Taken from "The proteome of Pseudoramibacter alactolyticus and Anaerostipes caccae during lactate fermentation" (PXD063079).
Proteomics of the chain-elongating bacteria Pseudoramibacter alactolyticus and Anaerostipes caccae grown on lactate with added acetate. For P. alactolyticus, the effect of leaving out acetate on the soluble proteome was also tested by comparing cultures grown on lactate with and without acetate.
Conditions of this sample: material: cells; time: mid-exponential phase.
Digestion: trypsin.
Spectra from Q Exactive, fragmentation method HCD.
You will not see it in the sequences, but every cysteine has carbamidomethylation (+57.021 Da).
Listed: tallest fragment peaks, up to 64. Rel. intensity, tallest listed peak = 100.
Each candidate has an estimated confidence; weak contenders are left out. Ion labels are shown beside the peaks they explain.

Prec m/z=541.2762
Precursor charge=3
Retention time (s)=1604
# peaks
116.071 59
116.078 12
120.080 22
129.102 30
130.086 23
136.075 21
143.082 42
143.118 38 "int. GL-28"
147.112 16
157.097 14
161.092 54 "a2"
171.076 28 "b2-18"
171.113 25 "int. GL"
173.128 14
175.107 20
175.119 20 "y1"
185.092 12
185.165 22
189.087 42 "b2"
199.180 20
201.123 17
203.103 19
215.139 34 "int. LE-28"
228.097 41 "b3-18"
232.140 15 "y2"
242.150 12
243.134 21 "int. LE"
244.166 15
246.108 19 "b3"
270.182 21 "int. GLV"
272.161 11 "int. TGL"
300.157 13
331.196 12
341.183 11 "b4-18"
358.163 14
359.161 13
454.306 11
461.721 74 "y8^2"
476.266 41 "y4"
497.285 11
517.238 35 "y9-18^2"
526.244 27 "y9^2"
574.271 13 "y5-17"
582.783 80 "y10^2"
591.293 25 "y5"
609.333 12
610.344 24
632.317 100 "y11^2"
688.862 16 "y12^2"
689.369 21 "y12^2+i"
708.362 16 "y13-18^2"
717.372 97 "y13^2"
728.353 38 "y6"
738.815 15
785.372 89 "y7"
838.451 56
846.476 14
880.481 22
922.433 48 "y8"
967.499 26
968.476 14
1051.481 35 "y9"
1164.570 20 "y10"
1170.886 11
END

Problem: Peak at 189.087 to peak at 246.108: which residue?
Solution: Observed difference: 57.021. Matching residue: glycine (G). Residue mass: 57.021.

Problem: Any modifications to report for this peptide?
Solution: The answer is no.

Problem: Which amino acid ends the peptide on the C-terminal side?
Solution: Arginine, written R.

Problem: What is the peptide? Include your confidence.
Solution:
1) STGLVLEHGHDLMGR (0.99)

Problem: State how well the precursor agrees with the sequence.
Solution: The computed m/z is 541.2754; the error is therefore +1.6 ppm.

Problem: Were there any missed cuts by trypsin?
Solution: Missed sites: 0.